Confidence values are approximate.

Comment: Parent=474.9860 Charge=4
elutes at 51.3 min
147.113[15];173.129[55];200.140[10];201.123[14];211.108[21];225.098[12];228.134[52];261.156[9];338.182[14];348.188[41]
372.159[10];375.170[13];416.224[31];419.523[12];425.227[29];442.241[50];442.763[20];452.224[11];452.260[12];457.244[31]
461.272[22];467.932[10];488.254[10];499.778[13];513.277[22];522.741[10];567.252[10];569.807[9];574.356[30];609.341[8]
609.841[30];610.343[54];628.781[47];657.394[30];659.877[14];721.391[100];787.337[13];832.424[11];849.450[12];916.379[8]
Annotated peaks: [(338.182, "y2"), (452.224, "y3"), (567.252, "y4"), (787.337, "y6"), (916.379, "y7"), (522.741, "y8^2"), (628.781, "y10^2"), (419.523, "y10^3"), (442.241, "b4"), (513.277, "b5")]
Leading candidate: GRLDAKPDKEGYDNYR
Conf.: 99%
Runners-up: nothing close
Modifications: none
Calculated monoisotopic mass: 1895.9126 Da
Precursor mass error: +1.2 ppm
Share of listed intensity explained: 21%
Backbone bonds with an ion: 9 of 15
Source protein: Cyclin-dependent kinase 12 (Cdk12, Q9VP22)
Taxon: Drosophila melanogaster
Order not fixed by the main ion series: G1-D4, P7-D8, G11-Y12, Y15-R16
Looks chimeric with: VQM(ox)LLSNK (2+, m/z 474.76): y1 147.113, b2 228.134, y2 261.156, y3 348.188, b3 375.170, y4 461.272, b4 488.254, y5 574.356, y6 721.391, y7 849.450

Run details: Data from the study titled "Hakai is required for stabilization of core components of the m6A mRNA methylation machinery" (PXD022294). Organism of origin: Drosophila melanogaster. Sample conditions: strain: S2R+; material: cells; genotype: control knockdown (lacZ dsRNA). Proteolytic enzyme: trypsin. MS instrument: Q Exactive Plus | fragmentation: HCD.